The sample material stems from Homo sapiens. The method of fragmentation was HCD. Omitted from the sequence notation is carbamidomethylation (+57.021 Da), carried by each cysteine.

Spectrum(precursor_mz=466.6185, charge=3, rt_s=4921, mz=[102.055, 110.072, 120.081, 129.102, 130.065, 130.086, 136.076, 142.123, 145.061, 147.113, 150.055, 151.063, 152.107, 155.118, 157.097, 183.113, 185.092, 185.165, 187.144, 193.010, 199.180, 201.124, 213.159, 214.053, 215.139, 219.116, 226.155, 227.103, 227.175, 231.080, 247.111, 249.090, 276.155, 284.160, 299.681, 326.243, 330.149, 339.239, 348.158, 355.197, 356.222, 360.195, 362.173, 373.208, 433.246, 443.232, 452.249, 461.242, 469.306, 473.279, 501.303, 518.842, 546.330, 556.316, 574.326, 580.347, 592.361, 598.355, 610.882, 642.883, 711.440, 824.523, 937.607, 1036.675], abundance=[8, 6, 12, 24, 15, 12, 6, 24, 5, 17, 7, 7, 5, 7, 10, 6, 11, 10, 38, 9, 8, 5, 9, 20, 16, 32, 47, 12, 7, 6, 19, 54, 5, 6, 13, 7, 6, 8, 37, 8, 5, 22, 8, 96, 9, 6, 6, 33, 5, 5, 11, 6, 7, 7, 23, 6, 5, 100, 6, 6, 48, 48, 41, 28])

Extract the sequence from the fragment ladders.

Precursor record: m/z 466.6185 | charge 3+ | neutral mass 1396.834 Da.

Stepping through the y ions from the C-terminus, beginning from water plus a proton (19.018):
y1 147.113: +128.095 = K
y2 276.155: +129.042 = E
y3 373.208: +97.053 = P
y4 501.303: +128.095 = K
y5 598.355: +97.052 = P
y6 711.440: +113.085 = L/I
y7 824.523: +113.083 = L/I
y8 937.607: +113.084 = L/I
y9 1036.675: +99.068 = V
From the last y ion up to MH+: 361.17 = residues not identified by this step

b ions: N-terminus first, starting mass one proton (1.007):
b2 215.139: +214.132 = tentatively L/I + T, order unknown
b3 362.173: +147.034 = M(+15.99)
b4 461.242: +99.069 = V
b5 574.326: +113.084 = L/I

Putting the steps together: <gap 214.132>M[Oxidation]VLLLPKPEK. This is not a full sequence. L is written for L/I.

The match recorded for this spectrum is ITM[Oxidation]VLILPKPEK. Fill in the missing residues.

214.132 = IT (calculated 214.132)
The peptide's calculated mass is 1396.836 Da.

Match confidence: 99%
Fragment annotation: [(102.055, "imm. E"), (129.102, "y1-H2O"), (130.086, "y1-NH3"), (147.113, "y1"), (185.165, "internal VL-CO"), (187.144, "a2"), (199.180, "internal LI-CO"), (213.159, "internal VL"), (215.139, "b2"), (219.116, "internal M[Oxidation]V-CO"), (226.155, "internal PK"), (227.103, "internal PE"), (227.175, "internal LI"), (231.080, "internal TM[Oxidation]-H2O"), (247.111, "internal M[Oxidation]V"), (249.090, "internal TM[Oxidation]"), (276.155, "y2"), (299.681, "y5 2+"), (326.243, "internal VLI"), (330.149, "internal TM[Oxidation]V-H2O"), (339.239, "internal LPK"), (348.158, "internal TM[Oxidation]V"), (355.197, "y3-H2O"), (356.222, "y6 2+"), (360.195, "internal M[Oxidation]VL"), (362.173, "b3"), (373.208, "y3"), (433.246, "a4"), (443.232, "b4-H2O"), (452.249, "internal PKPE"), (461.242, "b4"), (469.306, "y8 2+"), (473.279, "internal M[Oxidation]VLI"), (501.303, "y4"), (518.842, "y9 2+"), (546.330, "a5"), (556.316, "b5-H2O"), (574.326, "b5"), (580.347, "y5-H2O"), (592.361, "y10 2+"), (598.355, "y5"), (610.882, "y11-CH4SO 2+"), (642.883, "y11 2+"), (711.440, "y6"), (824.523, "y7"), (937.607, "y8"), (1036.675, "y9")]